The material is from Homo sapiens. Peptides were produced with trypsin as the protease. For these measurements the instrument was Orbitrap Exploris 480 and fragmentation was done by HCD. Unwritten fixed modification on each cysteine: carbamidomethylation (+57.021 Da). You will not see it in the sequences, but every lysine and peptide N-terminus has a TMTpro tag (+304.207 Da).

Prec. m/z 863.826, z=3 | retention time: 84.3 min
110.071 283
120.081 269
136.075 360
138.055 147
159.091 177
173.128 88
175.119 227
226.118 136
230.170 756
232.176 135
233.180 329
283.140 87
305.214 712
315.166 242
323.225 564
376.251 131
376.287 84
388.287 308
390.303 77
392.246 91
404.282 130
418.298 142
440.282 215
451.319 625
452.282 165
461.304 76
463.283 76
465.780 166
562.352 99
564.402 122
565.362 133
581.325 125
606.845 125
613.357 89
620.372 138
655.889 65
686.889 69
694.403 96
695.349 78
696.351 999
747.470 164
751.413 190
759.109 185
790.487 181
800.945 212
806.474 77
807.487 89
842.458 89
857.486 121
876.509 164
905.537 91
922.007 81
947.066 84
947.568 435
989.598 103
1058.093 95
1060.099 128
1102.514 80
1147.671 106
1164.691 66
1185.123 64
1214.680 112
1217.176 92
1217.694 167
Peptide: FEDPKFEVIEKPQA
How sure: 99%
Elemental formula: C102[13C]21H192N20[15N]6O33
Matched intensity: 37%
Bond coverage: 10 of 13
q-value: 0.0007
From protein: ATP synthase peripheral stalk subunit F6, mitochondrial (ATP5PF, P18859)
Neutral mass: 2588.456 Da
Stretches of unproven order: P4-K5, P12-A14
Marked peaks:
110.071 283 ?
120.081 269 Imm-F
136.075 360 ?
138.055 147 ?
159.091 177 ?
173.128 88 ?
175.119 227 ?
226.118 136 ?
230.170 756 ?
232.176 135 ?
233.180 329 ?
283.140 87 ?
305.214 712 whole tag
315.166 242 y3
323.225 564 ?
376.251 131 ?
376.287 84 ?
388.287 308 ?
390.303 77 ?
392.246 91 ?
404.282 130 ?
418.298 142 ?
440.282 215 ?
451.319 625 ?
452.282 165 b1
461.304 76 ?
463.283 76 ?
465.780 166 ?
562.352 99 ?
564.402 122 ?
565.362 133 ?
581.325 125 b2
606.845 125 ?
613.357 89 b5++
620.372 138 ?
655.889 65 ?
686.889 69 b6++
694.403 96 ?
695.349 78 ?
696.351 999 b3
747.470 164 y4
751.413 190 b7++
759.109 185 ?
790.487 181 ?
800.945 212 b8++
806.474 77 PKFE internal
807.487 89 ?
842.458 89 ?
857.486 121 b9++
876.509 164 y5
905.537 91 PKFEV internal
922.007 81 b10++
947.066 84 ?
947.568 435 y11++
989.598 103 y6
1058.093 95 ?
1060.099 128 ?
1102.514 80 ?
1147.671 106 ?
1164.691 66 ?
1185.123 64 ?
1214.680 112 ?
1217.176 92 ?
1217.694 167 y8